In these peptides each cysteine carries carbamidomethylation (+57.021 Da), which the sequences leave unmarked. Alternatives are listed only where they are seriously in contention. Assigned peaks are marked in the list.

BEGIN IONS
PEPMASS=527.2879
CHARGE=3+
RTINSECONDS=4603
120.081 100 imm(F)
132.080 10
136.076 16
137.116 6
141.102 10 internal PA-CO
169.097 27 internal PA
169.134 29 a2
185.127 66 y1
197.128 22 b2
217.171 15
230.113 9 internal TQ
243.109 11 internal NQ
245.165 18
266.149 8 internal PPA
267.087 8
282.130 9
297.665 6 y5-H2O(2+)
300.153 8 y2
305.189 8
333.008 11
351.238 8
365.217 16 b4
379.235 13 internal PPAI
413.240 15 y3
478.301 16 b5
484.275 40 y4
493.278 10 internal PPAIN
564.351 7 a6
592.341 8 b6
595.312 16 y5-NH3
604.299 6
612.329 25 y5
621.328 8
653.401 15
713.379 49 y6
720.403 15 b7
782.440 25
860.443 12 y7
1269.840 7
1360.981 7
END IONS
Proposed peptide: VPPAINQFTQALDR[Label:13C(6)15N(4)]
Estimated probability: 99%
Calculated monoisotopic mass: 1578.8394 Da
Intensity explained: 75%
Cleavages seen: 11 of 13
From protein: Large ribosomal subunit protein eL8 (RPL7A, P62424)

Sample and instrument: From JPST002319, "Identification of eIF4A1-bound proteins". The sample analysed here came from Homo sapiens. Recorded for this sample: strain: HEK293; material: cells; extract: streptavidin pulldown; silac mix: light naive cells vs heavy SBP-tagged eIF4A1-expressing cells. Peptides were generated by digestion with trypsin. MS instrument: Q Exactive.